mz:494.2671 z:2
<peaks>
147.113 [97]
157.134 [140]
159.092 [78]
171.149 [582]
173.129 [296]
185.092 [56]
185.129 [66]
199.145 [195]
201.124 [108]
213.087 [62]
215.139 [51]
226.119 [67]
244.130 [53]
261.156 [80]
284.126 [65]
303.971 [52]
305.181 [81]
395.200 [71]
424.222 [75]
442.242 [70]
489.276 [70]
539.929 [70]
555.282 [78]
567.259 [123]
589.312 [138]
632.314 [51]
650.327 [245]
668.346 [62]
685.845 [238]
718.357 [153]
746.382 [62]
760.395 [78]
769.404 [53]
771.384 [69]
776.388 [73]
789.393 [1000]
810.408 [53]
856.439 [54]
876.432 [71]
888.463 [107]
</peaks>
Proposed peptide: VVAEFHGTK
How sure: confident, 99%
PTMs: none | Formula: C45H70N12O13 | Precursor error: +1.1 ppm | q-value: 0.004 | Source protein: Serotransferrin (TF, Q29443) | Residues: 98-106 | Taxon: Bos taurus | Measured neutral mass: 986.520 Da | Specificity: one end was not made by the enzyme | Order not shown by the fragments: G7-T8
Fragment matches:
<peaks>
147.113 [97] y1
157.134 [140] none
159.092 [78] none
171.149 [582] a2
173.129 [296] none
185.092 [56] none
185.129 [66] none
199.145 [195] b2
201.124 [108] none
213.087 [62] none
215.139 [51] none
226.119 [67] none
244.130 [53] none
261.156 [80] none
284.126 [65] none
303.971 [52] none
305.181 [81] y3
395.200 [71] y7^2+
424.222 [75] none
442.242 [70] y4
489.276 [70] none
539.929 [70] none
555.282 [78] none
567.259 [123] none
589.312 [138] y5
632.314 [51] none
650.327 [245] none
668.346 [62] none
685.845 [238] none
718.357 [153] y6
746.382 [62] none
760.395 [78] none
769.404 [53] none
771.384 [69] y7-H2O
776.388 [73] none
789.393 [1000] y7
810.408 [53] none
856.439 [54] none
876.432 [71] none
888.463 [107] y8
</peaks>

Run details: Origin (species): Bos taurus. Sample conditions: material: testes parenchyma. The sample was digested using trypsin. Setup: Q Exactive, HCD.